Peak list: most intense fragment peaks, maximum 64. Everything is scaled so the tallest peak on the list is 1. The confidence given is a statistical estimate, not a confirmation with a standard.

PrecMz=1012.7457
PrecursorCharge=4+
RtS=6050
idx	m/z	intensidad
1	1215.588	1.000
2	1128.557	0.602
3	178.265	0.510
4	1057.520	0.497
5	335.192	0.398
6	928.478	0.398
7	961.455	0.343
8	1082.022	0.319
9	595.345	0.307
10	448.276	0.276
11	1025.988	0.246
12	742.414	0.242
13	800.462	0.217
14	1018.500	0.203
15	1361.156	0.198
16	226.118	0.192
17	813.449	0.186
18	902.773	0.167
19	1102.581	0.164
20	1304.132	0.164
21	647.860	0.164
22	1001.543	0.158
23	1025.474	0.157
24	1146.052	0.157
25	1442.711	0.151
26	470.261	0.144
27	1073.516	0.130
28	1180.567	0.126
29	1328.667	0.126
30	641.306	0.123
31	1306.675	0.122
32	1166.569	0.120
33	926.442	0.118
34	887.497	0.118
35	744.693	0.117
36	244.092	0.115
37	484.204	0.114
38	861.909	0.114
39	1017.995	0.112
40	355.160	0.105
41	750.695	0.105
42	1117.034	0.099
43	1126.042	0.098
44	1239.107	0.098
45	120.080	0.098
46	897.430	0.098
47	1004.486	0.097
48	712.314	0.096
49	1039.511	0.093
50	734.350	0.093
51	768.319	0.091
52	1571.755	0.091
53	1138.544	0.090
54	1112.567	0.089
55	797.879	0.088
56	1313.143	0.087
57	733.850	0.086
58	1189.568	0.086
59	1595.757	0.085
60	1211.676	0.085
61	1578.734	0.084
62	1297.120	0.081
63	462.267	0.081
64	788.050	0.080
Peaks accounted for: 335.19 [y3+ +STK]; 448.28 [y4+ +I]; 595.35 [y5+ +F]; 742.41 [y6+ +F]; 813.45 [y7+ +A]; 928.48 [y8+ +D]; 1057.52 [y9+ +E]; 1128.56 [y10+ +A]; 1215.59 [y11+ +S]; 1328.67 [y12+ +L]; 1442.71 [y13+ +N]; 1571.76 [y14+ +E]; 226.12 [b3+ +GAP]; 797.88 [b14++]; 861.91 [b15++ +Q]; 961.46 [b17++ +QA]; 641.31 [b17+++]; 1025.47 [b18++ +Q]; 1082.02 [b19++ +L]; 1146.05 [b20++ +Q]; 1189.57 [b21++ +S]; 1239.11 [b22++ +V]; 1039.51 [y9-H2O+]; 1073.52 [b19-NH3++]; 1180.57 [b21-H2O++]; 244.09 [int. EN]; 355.16 [int. PQE]; 484.20 [int. PQEE]; 712.31 [int. PQEEID]; 120.08 [F immonium]
Candidates, best first:
#1 GAPQEEIDFHKENVQQAQLQSVENLSAEDAFFISTK - 98%
Modified residues: none | Molecular formula: C177H271N47O62 | Error: +1.0 ppm | Share of listed intensity explained: 60% | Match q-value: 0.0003 | From protein: Cerevisin (PRB1, P09232) | Residues: 190-225 | Taxon: Saccharomyces cerevisiae | Observed mass: 4046.954 Da

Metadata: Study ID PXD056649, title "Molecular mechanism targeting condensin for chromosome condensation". Species of origin: Saccharomyces cerevisiae. Enzyme used for proteolysis: trypsin. Instrument | Orbitrap Fusion Lumos.